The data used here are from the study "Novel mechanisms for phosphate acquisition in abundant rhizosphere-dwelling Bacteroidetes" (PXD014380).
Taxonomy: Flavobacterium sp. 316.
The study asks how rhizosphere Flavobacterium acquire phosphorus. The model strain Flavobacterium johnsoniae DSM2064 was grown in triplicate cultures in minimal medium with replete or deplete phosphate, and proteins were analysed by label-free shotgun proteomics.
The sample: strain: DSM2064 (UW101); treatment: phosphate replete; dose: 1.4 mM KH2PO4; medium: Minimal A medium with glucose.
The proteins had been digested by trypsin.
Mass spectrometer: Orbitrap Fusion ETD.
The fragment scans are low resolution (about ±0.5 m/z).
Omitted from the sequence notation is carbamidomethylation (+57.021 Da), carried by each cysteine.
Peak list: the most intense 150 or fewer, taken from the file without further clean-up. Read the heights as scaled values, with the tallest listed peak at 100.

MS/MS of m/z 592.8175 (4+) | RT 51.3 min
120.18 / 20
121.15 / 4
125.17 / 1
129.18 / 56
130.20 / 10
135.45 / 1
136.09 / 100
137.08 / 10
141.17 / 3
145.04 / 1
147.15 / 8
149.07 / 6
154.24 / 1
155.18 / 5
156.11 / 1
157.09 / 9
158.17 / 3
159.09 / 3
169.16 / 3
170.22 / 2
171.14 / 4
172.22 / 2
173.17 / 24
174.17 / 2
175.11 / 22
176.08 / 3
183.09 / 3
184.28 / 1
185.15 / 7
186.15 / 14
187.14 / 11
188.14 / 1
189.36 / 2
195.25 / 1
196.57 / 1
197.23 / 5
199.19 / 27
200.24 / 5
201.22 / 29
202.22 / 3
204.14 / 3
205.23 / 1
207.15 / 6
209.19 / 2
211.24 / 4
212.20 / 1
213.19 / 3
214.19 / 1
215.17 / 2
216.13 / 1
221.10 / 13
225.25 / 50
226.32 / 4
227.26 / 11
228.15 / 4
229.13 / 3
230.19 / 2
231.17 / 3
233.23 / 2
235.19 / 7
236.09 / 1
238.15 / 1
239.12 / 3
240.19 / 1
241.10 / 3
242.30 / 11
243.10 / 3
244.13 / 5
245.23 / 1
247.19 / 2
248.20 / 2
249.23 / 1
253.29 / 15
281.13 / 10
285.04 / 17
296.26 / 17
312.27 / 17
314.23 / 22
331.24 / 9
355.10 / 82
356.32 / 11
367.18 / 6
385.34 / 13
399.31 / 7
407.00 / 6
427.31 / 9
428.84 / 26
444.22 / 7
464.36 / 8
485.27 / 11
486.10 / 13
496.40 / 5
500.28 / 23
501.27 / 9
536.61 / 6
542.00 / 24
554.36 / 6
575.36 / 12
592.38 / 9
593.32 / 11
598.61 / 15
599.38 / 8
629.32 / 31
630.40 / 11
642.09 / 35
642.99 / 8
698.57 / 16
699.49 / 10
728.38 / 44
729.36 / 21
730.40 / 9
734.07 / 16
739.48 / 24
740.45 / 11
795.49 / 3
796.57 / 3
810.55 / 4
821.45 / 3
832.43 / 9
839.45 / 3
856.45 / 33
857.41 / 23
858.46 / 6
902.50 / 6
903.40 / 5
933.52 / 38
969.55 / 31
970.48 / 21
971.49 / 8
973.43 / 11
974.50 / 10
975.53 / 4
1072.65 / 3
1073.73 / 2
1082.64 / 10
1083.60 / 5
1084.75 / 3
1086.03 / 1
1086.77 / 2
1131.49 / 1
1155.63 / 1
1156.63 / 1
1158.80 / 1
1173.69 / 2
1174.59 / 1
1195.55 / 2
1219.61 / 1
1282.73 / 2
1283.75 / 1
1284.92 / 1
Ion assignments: 175.11 y1 +R, 312.27 y2 +H, 500.28 y4 +GM, 629.32 y5 +E, 728.38 y6 +V, 856.45 y7 +K, 428.84 y7++, 969.55 y8 +L, 485.27 y8++, 1082.64 y9 +I, 598.61 y10++ +L, 1282.73 y11 +S, 642.09 y11++, 698.57 y12++ +L, 734.07 y13++ +A, 186.15 b2 +GK, 464.36 b4 +YD, 739.48 b6 +QF, 902.50 b7 +Y, 973.43 b8 +A, 839.45 y7-NH3, 169.16 b2-NH3, 331.24 b3-H2O, 157.09 y1-H2O or y2++, 120.18 F immonium, 136.09 Y immonium, 501.27 y4 iso1, 630.40 y5 iso1, 729.36 y6 iso1, 740.45 b6 iso1, 857.41 y7 iso1, 970.48 y8 iso1, 1083.60 y9 iso1, 1283.75 y11 iso1
What it could be:
#1 GKYDQFYALSLILKVEGMHR, 99%
PTMs: none; Monoisotopic mass: 2367.2409 Da; Mass error: -0.0 ppm; Intensity explained: 43%; Cleavages seen: 15 of 19; Source protein: Susd and RagB outer membrane lipoprotein (BB050_03030, A0AAC9GIZ0); Precursor neutral mass: 2367.241 Da